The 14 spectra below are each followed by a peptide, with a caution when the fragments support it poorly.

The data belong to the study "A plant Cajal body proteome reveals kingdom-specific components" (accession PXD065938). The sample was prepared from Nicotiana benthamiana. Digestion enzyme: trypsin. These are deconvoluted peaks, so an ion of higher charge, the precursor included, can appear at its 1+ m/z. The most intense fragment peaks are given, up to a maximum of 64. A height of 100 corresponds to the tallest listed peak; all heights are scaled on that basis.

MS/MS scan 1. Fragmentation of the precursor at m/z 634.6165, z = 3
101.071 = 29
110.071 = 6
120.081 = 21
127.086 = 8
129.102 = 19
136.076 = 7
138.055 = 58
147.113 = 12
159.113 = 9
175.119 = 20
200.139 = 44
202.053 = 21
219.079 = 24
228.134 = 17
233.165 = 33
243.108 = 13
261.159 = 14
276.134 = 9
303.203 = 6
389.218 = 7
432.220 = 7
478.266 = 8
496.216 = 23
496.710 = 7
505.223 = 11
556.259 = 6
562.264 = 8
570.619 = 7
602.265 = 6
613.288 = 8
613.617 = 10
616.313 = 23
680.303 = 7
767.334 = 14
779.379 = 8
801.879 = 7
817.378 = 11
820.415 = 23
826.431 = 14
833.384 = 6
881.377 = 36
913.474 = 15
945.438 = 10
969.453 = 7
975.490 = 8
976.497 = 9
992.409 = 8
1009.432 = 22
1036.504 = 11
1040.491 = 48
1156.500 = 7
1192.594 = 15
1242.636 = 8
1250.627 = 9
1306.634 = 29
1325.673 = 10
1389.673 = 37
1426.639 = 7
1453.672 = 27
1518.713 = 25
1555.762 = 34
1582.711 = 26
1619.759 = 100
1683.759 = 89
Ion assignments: y1 +R (175.119), y6 (779.379), y12 (1453.672), y13 +E (1582.711), y14 +T (1683.759), b2 +AM(+15.99) (219.079), y14-18^2+ (833.384)
Possible identities:
- AM(+15.99)TEMNGVLC(+57.02)STRPM(+31.99)R, unlikely
- AM(+15.99)TEM(+31.99)NGVLC(+57.02)STRPMR, unlikely
These differ only in where the modification sits.
Observed mass: 1900.828 Da

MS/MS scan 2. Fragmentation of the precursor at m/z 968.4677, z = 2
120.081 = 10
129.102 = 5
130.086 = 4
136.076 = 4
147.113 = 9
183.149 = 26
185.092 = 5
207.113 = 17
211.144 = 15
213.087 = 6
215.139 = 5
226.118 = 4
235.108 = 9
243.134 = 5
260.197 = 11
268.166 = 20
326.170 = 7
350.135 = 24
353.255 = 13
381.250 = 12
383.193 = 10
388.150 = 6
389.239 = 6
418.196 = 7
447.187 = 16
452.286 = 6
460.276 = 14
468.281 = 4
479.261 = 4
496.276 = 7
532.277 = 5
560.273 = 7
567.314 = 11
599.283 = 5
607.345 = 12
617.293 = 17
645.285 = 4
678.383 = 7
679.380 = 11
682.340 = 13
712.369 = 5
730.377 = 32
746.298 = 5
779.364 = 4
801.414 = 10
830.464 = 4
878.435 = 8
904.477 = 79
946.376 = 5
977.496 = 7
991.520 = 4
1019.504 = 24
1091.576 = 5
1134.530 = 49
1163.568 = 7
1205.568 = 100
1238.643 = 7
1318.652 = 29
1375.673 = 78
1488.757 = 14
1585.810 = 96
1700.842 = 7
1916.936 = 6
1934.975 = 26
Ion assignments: y1 +K (147.113), y2 +L (260.197), y3 +E (389.239), y4 +A (460.276), y1-18 (129.102), y1-17 (130.086)
Possible identities:
- QM(+15.99)QERSRMANEVAELK, possible
Observed mass: 1934.921 Da

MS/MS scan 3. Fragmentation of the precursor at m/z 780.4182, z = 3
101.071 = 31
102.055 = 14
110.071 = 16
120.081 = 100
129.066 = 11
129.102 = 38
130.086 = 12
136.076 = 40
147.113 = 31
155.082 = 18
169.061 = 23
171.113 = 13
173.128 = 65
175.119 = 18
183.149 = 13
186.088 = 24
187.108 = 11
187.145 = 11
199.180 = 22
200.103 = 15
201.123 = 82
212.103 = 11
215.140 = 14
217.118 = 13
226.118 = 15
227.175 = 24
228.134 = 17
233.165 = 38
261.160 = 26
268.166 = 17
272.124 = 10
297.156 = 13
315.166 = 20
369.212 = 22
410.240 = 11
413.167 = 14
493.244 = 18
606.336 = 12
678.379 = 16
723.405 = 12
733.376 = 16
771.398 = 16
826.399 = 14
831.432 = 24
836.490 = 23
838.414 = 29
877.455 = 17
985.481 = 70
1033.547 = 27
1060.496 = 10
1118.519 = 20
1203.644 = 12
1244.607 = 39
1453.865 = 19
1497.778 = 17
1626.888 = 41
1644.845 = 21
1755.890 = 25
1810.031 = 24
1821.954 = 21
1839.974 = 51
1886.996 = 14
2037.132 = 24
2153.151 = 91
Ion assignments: y1 +K (147.113), y6 (723.405), y7 +L (836.490), y14 (1497.778), y15 +F (1644.845), y20 (2153.151), b2 +GQ (186.088), y1-18 (129.102), y1-17 (130.086), y16-17 (1755.890), b2-17 (169.061), int(PGL) (268.166), imm. Q (101.071), imm. E (102.055), imm. F (120.081)
Possible identities:
- GQPGLLQFGSSTSEILETAFKK with an M+1 precursor, probable
Observed mass: 2338.233 Da (M+1 peak); Residues the ladder does not order: G1-Q2, P3-Q7, G9-I15, E17-K21

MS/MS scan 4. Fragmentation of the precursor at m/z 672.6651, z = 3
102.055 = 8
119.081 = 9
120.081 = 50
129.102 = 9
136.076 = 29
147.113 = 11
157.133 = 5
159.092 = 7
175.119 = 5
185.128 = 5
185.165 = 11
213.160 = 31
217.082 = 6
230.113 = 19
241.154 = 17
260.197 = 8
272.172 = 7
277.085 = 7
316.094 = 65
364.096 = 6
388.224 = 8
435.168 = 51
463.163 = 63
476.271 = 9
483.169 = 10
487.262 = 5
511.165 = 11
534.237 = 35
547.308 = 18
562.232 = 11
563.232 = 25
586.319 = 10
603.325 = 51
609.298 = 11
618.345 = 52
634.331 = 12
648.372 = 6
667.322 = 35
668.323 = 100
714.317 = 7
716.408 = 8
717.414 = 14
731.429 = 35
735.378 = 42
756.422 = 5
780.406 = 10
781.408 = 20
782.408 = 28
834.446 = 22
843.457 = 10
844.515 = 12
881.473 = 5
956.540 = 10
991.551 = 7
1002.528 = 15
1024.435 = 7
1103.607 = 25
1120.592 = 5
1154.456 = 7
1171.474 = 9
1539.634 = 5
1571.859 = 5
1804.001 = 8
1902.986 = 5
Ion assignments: y1 +K (147.113), y2 +L (260.197), y4 +SE (476.271), y5 +A (547.308), y6 +A (618.345), y7 +L (731.429), y8 +L (844.515), y9 +M(+15.99) (991.551), y10 +E (1120.592), b2 +TQ (230.113), b8 (1024.435), b9 +M(+15.99) (1171.474), y1-18 (129.102), b6-18 (714.317), b9-17 (1154.456), imm. E (102.055), imm. Y (136.076), imm. W (159.092)
Possible identities:
- TQWNTTYEM(+15.99)LLAASELK with an M+1 precursor, confident
Observed mass: 2014.973 Da (M+1 peak); Residues the ladder does not order: T1-Q2, W3-Y7, S14-E15

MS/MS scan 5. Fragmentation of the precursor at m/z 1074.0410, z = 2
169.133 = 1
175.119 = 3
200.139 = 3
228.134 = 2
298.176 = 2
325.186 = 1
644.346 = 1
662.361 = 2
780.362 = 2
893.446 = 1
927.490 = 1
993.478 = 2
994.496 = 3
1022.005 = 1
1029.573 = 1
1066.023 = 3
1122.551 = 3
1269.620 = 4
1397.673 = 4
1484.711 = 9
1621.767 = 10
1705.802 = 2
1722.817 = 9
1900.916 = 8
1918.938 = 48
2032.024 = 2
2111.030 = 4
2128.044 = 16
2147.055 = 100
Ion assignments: y1 +R (175.119), y6 (780.362), y7 +L (893.446), y8 +T (994.496), y9 +Q (1122.551), y10 +F (1269.620), y11 +Q (1397.673), y12 +S (1484.711), y13 +H (1621.767), y14 +T (1722.817), y16 +PV (1918.938), y17 +L (2032.024), b2 +NL (228.134), b3 +P (325.186), b6 +VTH (662.361), y14-17 (1705.802), y16-18 (1900.916), b6-18 (644.346), a2 (200.139), int(PVT) (298.176)
Possible identities:
- NLPVTHSQFQTLNNTFER with an M+1 precursor, confident
Observed mass: 2146.067 Da (M+1 peak); Residues the ladder does not order: N13-E17

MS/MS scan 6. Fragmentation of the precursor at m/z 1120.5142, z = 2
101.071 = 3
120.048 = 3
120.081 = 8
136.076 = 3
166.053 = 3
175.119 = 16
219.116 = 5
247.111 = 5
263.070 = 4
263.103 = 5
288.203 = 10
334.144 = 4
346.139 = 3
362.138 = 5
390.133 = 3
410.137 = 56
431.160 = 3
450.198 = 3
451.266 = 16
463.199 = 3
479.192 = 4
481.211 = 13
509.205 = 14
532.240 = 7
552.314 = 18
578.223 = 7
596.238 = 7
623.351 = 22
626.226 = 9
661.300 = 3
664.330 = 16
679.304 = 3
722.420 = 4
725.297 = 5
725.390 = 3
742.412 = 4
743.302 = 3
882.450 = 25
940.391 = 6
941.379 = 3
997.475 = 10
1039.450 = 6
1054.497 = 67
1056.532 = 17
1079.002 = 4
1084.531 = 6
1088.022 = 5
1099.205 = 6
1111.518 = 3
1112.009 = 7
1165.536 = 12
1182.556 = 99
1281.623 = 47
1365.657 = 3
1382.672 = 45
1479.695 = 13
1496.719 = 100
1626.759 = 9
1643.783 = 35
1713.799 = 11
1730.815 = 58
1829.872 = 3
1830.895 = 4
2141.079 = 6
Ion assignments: y1 +R (175.119), y2 +L (288.203), y3 +Y (451.266), y4 +T (552.314), y5 +A (623.351), y6 +V (722.420), y7 +C(+57.02) (882.450), y8 +D (997.475), y9 +G (1054.497), y10 +Q (1182.556), y11 +V (1281.623), y12 +T (1382.672), y13 +N (1496.719), y14 +F (1643.783), y15 +S (1730.815), y16 +V (1829.872), b2 +FD (263.103), b3 +M(+15.99) (410.137), b4 +V (509.205), b5 +S (596.238), b6 +F (743.302), y10-17 (1165.536), y12-17 (1365.657), y13-17 (1479.695), y14-17 (1626.759), y15-17 (1713.799), b3-64 (346.139), b5-64 (532.240), b5-18 (578.223), b6-64 (679.304), b6-18 (725.297), b8-18 (940.391), b9-18 (1039.450), a4 (481.211), int(M(+15.99)V-28) (219.116), int(M(+15.99)V) (247.111), int(DM(+15.99)) (263.070), int(M(+15.99)VS) (334.144), int(DM(+15.99)V) (362.138), int(SFNT) (450.198), imm. Q (101.071), imm. F (120.081), imm. Y (136.076)
Possible identities:
- FDM(+15.99)VSFNTVQGDC(+57.02)VATYLR with an M+1 precursor, confident
Observed mass: 2239.014 Da (M+1 peak); Residues the ladder does not order: F1-D2

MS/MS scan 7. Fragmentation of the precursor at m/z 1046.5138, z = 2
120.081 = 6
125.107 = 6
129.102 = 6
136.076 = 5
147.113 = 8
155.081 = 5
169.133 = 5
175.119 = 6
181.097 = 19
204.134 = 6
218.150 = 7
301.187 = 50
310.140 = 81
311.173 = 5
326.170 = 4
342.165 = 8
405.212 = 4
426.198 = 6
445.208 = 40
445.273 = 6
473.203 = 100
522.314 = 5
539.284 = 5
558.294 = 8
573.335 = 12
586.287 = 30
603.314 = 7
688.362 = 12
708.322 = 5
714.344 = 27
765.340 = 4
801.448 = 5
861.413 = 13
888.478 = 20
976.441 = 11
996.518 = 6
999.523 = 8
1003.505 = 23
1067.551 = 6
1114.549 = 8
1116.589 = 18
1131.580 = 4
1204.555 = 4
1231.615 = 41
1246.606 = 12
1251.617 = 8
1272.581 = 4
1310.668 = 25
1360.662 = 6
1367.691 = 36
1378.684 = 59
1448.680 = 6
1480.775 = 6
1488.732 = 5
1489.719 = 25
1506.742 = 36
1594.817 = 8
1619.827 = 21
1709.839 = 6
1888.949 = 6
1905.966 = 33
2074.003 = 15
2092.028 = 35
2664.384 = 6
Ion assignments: y1 +R (175.119), y4 +PIH (522.314), y9 (999.523), y10 +D (1114.549), y12 +PV (1310.668), y13 +G (1367.691), y14 +L (1480.775), y15 +N (1594.817), y16 +D (1709.839), y18 +PV (1905.966), y18-17 (1888.949), b7-17 (708.322), b8-17 (765.340), b9-18 (861.413), prec (2092.028)
Possible identities:
- GEPVDNLGPVDTSTTSPIHR, confident
Observed mass: 2091.013 Da; Residues the ladder does not order: G1-E2, P3-V4, P9-V10, T12-S16, P17-H19

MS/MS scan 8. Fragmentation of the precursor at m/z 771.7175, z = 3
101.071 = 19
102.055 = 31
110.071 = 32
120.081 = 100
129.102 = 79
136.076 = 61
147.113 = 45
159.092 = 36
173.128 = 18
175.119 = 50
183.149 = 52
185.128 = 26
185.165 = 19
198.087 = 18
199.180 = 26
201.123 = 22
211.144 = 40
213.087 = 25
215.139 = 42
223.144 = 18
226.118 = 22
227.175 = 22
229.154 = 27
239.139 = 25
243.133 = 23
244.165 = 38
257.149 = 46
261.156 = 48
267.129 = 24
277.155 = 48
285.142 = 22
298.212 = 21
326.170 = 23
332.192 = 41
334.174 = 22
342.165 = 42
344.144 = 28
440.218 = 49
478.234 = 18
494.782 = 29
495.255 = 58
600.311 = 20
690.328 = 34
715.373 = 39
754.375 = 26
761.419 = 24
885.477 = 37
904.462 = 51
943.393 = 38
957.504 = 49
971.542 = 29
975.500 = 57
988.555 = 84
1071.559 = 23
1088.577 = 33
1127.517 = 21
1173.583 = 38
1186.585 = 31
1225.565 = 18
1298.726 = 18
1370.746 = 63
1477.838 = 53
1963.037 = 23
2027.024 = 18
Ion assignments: y1 +K (147.113), y2 +P (244.165), y6 (690.328), y8 +TL (904.462), y9 +A (975.500), y10 +L (1088.577), y12 +PL (1298.726), y19 (2027.024), b13 (1225.565), y1-18 (129.102), y10-17 (1071.559), b3-18 (198.087), imm. E (102.055)
Possible identities:
- GSAAAETNPSEPLLATLEESTPK, probable
Observed mass: 2312.131 Da; Residues the ladder does not order: G1-A4, A5-E11, P12-L13, T16-L17, E18-T21

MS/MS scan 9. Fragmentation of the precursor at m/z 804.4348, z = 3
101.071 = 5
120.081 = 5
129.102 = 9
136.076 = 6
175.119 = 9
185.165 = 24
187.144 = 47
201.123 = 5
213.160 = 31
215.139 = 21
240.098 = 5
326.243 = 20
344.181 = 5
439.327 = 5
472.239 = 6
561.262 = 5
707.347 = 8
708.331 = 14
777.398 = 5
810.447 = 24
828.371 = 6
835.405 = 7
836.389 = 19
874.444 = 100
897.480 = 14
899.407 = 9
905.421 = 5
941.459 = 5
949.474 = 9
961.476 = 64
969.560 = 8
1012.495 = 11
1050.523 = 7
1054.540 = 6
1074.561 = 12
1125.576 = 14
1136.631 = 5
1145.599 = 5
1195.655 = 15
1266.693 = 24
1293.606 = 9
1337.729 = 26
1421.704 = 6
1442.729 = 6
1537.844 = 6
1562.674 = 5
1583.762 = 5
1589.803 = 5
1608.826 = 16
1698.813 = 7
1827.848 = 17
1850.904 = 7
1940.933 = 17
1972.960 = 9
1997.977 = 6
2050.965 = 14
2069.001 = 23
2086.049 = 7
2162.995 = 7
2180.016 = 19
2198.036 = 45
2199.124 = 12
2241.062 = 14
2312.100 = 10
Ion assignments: y1 +R (175.119), b2 +IV (213.160), b3 +L (326.243), b4 +I (439.327), b9 (969.560), b11 +PE (1195.655), b12 +A (1266.693), b13 +A (1337.729), b15 +LS (1537.844), y6-17^2+ (344.181), a2 (185.165)
Possible identities:
- IVLISGKEEPEAALSPAMDAVIR with an M+2 precursor, probable
Observed mass: 2410.283 Da (M+2 peak); Residues the ladder does not order: I1-V2, S5-E9, P10-E11, L14-S15, P16-I22

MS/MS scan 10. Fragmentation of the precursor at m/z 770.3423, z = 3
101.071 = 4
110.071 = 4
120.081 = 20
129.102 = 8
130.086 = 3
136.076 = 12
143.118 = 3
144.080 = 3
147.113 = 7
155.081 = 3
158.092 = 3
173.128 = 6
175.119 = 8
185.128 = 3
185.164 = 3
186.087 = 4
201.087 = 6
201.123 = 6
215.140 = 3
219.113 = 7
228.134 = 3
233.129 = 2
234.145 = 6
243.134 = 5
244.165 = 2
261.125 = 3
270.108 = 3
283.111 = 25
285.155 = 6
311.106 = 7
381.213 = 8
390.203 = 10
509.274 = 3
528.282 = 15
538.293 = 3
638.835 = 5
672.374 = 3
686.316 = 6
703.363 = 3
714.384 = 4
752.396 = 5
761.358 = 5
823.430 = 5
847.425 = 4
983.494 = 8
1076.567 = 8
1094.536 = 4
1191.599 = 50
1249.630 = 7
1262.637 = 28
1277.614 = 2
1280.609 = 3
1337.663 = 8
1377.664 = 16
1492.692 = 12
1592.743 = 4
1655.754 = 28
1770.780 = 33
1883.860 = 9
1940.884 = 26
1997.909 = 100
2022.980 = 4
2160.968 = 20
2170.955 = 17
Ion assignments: y1 +R (175.119), y11 (1076.567), y12 +W (1262.637), y13 +D (1377.664), y14 +D (1492.692), y15 +Y (1655.754), y16 +D (1770.780), y17 +L (1883.860), y18 +G (1940.884), y19 +G (1997.909), y20 +Y (2160.968), b2 +M(+15.99)Y (311.106), y1-17 (158.092), a2 (283.111), int(GGL) (228.134), int(GLGG) (285.155), imm. Y (136.076)
Possible identities:
- M(+15.99)YGGLDYDDWGYGLGGGRPSR with an M+1 precursor, confident
Observed mass: 2308.005 Da (M+1 peak); Residues the ladder does not order: G11-S20

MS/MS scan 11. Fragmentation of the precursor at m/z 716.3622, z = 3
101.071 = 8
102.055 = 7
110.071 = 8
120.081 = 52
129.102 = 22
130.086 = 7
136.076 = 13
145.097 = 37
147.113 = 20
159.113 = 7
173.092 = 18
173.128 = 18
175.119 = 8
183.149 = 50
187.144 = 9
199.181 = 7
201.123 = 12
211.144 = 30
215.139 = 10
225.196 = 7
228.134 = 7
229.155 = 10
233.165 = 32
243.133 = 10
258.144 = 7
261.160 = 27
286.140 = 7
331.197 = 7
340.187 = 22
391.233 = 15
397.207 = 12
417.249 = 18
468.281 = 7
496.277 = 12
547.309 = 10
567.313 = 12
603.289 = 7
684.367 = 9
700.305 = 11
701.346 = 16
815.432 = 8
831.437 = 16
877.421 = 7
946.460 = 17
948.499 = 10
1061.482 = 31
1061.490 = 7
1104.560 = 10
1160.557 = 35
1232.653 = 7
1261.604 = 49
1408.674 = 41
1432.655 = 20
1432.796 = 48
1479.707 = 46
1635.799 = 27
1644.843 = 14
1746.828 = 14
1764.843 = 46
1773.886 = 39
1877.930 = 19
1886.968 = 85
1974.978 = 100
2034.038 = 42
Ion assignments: y1 +K (147.113), y5 (547.309), y6 +H (684.367), y7 +F (831.437), y8 +D (946.460), y9 +D (1061.490), y10 +V (1160.557), y11 +T (1261.604), y12 +F (1408.674), y13 +A (1479.707), y15 +GV (1635.799), y16 +E (1764.843), y17 +L (1877.930), y18 +P (1974.978), b2 +TA (173.092), y1-18 (129.102), y1-17 (130.086), y2-18 (258.144), y16-18 (1746.828), a2 (145.097), int(TV-28) (173.128), int(PL-28) (183.149), int(TV) (201.123), int(PL) (211.144), int(LE-28) (215.139), int(GVA) (228.134), int(LE) (243.133), int(EGV) (286.140), int(PLE) (340.187), int(PLEG) (397.207), int(PLEGV) (496.277), int(PLEGVA) (567.313), imm. E (102.055), imm. H (110.071), imm. F (120.081)
Possible identities:
- TAPLEGVAFTVDDFHSALEK, likely
Observed mass: 2146.065 Da

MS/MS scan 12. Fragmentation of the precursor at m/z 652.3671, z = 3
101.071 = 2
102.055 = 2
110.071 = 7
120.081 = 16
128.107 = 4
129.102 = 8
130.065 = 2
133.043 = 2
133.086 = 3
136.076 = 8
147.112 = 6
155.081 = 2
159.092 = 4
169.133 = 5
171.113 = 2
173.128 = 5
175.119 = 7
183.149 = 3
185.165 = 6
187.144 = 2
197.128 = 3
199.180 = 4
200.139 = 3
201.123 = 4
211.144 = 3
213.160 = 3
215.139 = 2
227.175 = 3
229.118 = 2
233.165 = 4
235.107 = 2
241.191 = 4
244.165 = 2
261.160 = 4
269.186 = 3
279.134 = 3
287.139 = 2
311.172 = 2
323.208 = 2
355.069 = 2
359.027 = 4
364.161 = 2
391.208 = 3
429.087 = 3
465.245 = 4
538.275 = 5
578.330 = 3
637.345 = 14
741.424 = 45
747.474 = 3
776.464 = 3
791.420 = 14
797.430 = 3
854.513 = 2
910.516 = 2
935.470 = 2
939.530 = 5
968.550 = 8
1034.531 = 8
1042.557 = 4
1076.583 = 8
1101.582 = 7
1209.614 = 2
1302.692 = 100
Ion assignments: y1 +R (175.119), y6 (741.424), y7 +I (854.513), y8 +N (968.550), b3 +(+26.02)-NHL (391.208), b4 +F (538.275), b5 +V (637.345), b7 +PG (791.420), b10 +PVN (1101.582), int(PVN) (311.172), int(PGPVN) (465.245), int(PGPVNI) (578.330), imm. Q (101.071), imm. E (102.055), imm. H (110.071), imm. F (120.081)
Possible identities:
- (+26.02)-NHLFVPGPVNIPEQVLR, probable
Observed mass: 1954.079 Da; Residues the ladder does not order: N1-L3, P6-G7, P8-V9, P12-L16

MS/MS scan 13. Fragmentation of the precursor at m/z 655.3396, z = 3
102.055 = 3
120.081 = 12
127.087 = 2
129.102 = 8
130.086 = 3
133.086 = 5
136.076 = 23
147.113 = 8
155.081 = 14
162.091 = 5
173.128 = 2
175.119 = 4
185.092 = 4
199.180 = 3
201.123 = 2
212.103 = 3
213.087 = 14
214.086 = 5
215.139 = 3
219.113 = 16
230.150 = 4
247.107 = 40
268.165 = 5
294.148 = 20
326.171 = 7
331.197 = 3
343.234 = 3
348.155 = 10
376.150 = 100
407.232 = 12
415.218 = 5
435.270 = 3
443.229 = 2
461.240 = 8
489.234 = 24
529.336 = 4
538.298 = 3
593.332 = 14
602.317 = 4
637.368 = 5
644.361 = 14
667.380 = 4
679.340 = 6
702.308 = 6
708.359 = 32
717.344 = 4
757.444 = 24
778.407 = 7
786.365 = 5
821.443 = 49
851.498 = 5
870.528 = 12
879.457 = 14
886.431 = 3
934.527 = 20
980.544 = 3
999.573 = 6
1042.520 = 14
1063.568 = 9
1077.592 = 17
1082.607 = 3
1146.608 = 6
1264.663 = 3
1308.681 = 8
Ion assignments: y1 +R (175.119), y4 +SIY (538.298), y5 +V (637.368), y7 +TI (851.498), y8 +E (980.544), y9 +P (1077.592), b6 (702.308), b8 +IA (886.431), imm. E (102.055), imm. F (120.081), imm. Y (136.076)
Possible identities:
- LFDDPNIAPETIVSIYR with an M+1 precursor, possible
- LFDDPN(+0.98)IAPETIVSIYR, unlikely
The 1 Da shift has two readings: isotope or deamidation.
Observed mass: 1962.997 Da (M+1 peak)

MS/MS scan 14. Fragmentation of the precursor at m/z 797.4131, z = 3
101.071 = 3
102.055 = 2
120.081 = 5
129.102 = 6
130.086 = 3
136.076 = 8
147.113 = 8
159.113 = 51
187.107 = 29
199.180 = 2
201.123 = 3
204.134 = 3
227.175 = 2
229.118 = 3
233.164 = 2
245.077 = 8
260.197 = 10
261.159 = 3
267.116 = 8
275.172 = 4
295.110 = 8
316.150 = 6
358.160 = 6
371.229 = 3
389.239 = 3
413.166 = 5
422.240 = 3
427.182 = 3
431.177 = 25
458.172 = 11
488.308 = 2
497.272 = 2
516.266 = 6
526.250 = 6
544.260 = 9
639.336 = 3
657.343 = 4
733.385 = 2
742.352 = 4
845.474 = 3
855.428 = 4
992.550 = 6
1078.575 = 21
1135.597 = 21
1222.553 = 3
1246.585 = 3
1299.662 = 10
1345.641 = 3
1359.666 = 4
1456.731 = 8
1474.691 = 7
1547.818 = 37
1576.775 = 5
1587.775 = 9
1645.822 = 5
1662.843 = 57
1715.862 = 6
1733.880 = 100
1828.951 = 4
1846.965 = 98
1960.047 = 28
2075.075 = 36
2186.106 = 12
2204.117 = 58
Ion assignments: y1 +K (147.113), y2 +I (260.197), y3 +E (389.239), y4 +V (488.308), y8 (845.474), y14 (1547.818), y15 +N(+0.98) (1662.843), y16 +A (1733.880), y17 +L (1846.965), y18 +I (1960.047), y19 +D (2075.075), y20 +E (2204.117), b2 +SV (187.107), b3 +E (316.150), b4 +D (431.177), b5 +I (544.260), b6 +L (657.343), y1-18 (129.102), y1-17 (130.086), y3-18 (371.229), y15-17 (1645.822), y16-18 (1715.862), y17-18 (1828.951), y20-18 (2186.106), b4-18 (413.166), b5-18 (526.250), b6-18 (639.336), a2 (159.113), a5 (516.266), int(IL-28) (199.180), int(VE-28) (201.123), int(IL) (227.175), int(VE) (229.118), int(ED) (245.077), int(EDI) (358.160), imm. Q (101.071), imm. E (102.055), imm. F (120.081)
Possible identities:
- SVEDILAN(+0.98)GNRLDFAGTQVEIK, probable
Observed mass: 2389.217 Da; Residues the ladder does not order: S1-V2, G9-F14, A15-Q18